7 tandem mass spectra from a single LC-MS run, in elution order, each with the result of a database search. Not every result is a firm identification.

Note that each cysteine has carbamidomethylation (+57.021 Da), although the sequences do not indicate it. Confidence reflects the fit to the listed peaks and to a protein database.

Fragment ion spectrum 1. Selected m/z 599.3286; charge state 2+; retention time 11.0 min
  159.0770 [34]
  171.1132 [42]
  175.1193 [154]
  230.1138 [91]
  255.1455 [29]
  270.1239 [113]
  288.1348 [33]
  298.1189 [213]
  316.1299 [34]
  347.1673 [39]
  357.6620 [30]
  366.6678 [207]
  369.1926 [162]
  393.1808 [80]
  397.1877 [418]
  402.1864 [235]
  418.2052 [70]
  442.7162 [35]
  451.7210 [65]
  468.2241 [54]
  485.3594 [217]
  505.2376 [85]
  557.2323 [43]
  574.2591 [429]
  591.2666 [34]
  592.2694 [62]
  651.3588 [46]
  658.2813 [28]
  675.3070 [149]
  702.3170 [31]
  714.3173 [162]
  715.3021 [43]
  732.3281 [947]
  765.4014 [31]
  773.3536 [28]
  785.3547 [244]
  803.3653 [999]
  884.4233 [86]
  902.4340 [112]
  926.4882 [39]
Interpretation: LYRNPNPAPR
Estimated probability: 0.90
Not ruled out: -
Bonds covered: 4 of 9
Precursor neutral mass: 1196.643 Da
Order not shown by the fragments: L1-R3, P5-A8
Ion assignments: {"y1": 175.12, "y2-NH3": 255.15, "y6": 651.36, "y7": 765.40, "b8": 926.49}

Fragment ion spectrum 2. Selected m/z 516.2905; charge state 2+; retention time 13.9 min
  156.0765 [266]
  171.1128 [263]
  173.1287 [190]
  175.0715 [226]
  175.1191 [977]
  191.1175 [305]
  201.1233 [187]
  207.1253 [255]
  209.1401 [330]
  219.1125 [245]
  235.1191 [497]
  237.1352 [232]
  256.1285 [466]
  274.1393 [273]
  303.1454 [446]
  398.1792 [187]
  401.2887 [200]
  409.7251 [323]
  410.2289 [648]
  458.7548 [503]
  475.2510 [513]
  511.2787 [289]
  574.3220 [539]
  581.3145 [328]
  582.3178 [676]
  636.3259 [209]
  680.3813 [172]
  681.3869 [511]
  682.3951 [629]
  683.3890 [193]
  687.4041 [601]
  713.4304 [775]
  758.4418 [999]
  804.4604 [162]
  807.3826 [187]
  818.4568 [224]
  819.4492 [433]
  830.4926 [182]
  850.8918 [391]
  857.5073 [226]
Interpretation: SSVALVAQEK
Estimated probability: 0.99
Not ruled out: -
Bonds covered: 5 of 9
Precursor neutral mass: 1030.566 Da
Order not shown by the fragments: A7-K10
Ion assignments: {"b2": 175.07, "b3-H2O": 256.13, "b3": 274.14, "y4": 475.25, "y5": 574.32, "y6": 687.40, "y7": 758.44, "y8": 857.51}

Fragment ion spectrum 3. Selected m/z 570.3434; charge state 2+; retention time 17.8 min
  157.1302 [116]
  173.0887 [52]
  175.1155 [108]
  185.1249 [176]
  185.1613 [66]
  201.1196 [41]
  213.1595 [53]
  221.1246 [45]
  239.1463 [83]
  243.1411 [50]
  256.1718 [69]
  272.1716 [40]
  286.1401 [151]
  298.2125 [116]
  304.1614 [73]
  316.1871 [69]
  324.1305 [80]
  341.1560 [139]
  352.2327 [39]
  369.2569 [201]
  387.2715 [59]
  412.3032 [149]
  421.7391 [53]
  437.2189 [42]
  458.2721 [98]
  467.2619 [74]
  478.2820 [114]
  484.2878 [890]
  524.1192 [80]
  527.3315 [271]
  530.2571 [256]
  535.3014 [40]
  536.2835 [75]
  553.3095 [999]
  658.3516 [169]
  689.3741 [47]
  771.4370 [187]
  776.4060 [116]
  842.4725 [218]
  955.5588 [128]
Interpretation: ALLALKPEER
Estimated probability: 0.99
Not ruled out: -
Bonds covered: 6 of 9
Precursor neutral mass: 1138.672 Da
Order not shown by the fragments: A1-L2, P7-E8, E9-R10
Ion assignments: {"b3": 298.21, "y2": 304.16, "y7^2": 421.74, "y8^2": 478.28, "y4": 530.26, "y5": 658.35, "y6": 771.44, "y7": 842.47, "y8": 955.56}

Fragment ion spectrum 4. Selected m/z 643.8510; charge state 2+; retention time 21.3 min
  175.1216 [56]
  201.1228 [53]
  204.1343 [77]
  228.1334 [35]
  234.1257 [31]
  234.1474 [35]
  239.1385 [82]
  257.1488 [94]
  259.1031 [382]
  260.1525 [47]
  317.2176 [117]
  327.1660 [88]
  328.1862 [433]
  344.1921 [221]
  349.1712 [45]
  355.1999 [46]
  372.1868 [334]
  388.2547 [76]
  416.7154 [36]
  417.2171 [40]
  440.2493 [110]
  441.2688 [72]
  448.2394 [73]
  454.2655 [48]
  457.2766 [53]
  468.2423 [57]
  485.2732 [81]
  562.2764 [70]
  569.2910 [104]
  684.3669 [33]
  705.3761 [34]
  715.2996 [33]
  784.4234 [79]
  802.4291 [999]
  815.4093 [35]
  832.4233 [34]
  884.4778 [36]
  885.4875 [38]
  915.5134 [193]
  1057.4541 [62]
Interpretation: SGNIIPGTVVDSK
Estimated probability: 0.50
Not ruled out: SGNILPGTVVDSK (confidence 0.50)
I/L variants: identical fragment masses.
Precursor neutral mass: 1285.687 Da
Ion assignments (top candidate): {"internal-TV": 201.12, "internal-NI": 228.13, "y2": 234.15, "b3": 259.10, "a4": 344.19, "y3": 349.17, "internal-PGTV": 355.20, "b4": 372.19, "y4": 448.24, "internal-PGTVV": 454.27, "a5": 457.28, "b5-NH3": 468.24, "b5": 485.27, "internal-PGTVVD": 569.29, "y7": 705.38, "y8-H2O": 784.42, "y8": 802.43, "y9": 915.51}

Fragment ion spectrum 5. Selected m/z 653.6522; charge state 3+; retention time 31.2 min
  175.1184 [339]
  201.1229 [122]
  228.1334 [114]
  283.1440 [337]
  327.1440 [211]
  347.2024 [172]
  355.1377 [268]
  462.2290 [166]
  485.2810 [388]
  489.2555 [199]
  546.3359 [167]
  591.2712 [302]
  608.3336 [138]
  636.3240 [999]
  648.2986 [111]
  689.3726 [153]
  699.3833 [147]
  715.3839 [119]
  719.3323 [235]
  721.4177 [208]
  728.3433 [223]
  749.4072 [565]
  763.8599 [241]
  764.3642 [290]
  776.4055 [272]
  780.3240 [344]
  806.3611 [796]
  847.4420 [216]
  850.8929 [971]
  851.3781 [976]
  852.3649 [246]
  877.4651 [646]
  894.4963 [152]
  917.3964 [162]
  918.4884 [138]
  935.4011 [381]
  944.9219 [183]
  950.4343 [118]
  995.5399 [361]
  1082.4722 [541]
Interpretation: RNFAFIQFESQEDATR
Estimated probability: 0.99
Not ruled out: -
Bonds covered: 11 of 15
Precursor neutral mass: 1957.935 Da
Order not shown by the fragments: R1-A4, A14-T15
Ion assignments: {"y1": 175.12, "y3": 347.20, "y4": 462.23, "b4": 489.26, "y5": 591.27, "b5": 636.32, "y6": 719.33, "b6": 749.41, "y7": 806.36, "b7": 877.47, "y8-H2O": 917.40, "y8": 935.40, "y9": 1082.47}

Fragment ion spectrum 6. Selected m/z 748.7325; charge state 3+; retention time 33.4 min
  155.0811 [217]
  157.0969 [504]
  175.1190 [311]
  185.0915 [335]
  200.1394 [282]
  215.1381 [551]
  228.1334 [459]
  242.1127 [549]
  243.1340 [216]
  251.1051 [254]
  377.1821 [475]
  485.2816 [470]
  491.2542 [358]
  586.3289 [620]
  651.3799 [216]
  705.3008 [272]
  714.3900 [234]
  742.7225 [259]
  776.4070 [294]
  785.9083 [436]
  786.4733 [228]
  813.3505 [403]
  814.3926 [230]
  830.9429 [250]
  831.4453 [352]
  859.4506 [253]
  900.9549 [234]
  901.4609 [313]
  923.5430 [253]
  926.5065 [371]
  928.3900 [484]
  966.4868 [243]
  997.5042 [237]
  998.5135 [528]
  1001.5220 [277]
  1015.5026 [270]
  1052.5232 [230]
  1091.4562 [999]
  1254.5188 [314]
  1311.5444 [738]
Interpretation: ELAAAQHDLQMLHVQIEAVK
Estimated probability: 0.60
Not ruled out: -
Precursor neutral mass: 2243.176 Da
Ion assignments: {"a2": 215.14, "b2": 243.13, "p-H2O^3": 742.72, "y7": 786.47, "y14^2": 830.94, "y14^2+i": 831.45, "y8": 923.54, "y18^2": 1001.52}

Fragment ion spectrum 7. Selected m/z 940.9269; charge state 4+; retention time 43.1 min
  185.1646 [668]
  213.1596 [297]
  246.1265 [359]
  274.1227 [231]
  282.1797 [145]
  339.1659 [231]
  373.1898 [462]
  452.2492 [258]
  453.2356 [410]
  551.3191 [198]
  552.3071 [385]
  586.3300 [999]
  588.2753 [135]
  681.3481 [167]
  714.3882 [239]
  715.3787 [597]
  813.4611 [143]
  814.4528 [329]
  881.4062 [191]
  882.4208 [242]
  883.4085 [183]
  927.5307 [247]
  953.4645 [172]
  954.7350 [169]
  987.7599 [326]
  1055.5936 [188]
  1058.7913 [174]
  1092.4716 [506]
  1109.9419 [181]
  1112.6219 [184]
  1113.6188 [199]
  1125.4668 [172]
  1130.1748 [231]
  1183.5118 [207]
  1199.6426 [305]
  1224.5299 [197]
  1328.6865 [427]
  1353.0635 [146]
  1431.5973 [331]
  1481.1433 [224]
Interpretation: VLCLTNVVSADELKDDEDYEDIVEDMRTECGK
Estimated probability: 0.90
Not ruled out: -
Bonds covered: 10 of 31
Precursor neutral mass: 3759.678 Da
Order not shown by the fragments: V1-L2, N6-V7, S9-K14, D15-I22, E24-D25, M26-K32
Ion assignments: {"a2": 185.16, "b2": 213.16, "b3": 373.19, "y7": 881.41, "y24^3": 954.74, "y25^3": 987.76, "y27^3": 1058.79, "y28^3": 1092.47, "y18^2": 1109.94, "y9": 1125.47, "y29^3": 1130.17, "y30^3": 1183.51, "y10": 1224.53, "y24^2": 1431.60, "y25^2": 1481.14}

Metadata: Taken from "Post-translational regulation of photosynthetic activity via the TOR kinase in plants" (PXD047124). This one is from Nicotiana benthamiana. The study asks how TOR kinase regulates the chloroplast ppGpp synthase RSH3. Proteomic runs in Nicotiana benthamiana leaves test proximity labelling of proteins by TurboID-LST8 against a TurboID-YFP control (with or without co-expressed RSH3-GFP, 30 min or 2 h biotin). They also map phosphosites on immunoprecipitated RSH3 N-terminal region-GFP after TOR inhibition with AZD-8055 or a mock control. Recorded for this sample: material: leaf; treatment: AZD-8055 (TOR inhibitor); dose: 10 µM. The digesting enzyme was trypsin. Peptides were fragmented with HCD and the spectra were recorded on Q Exactive.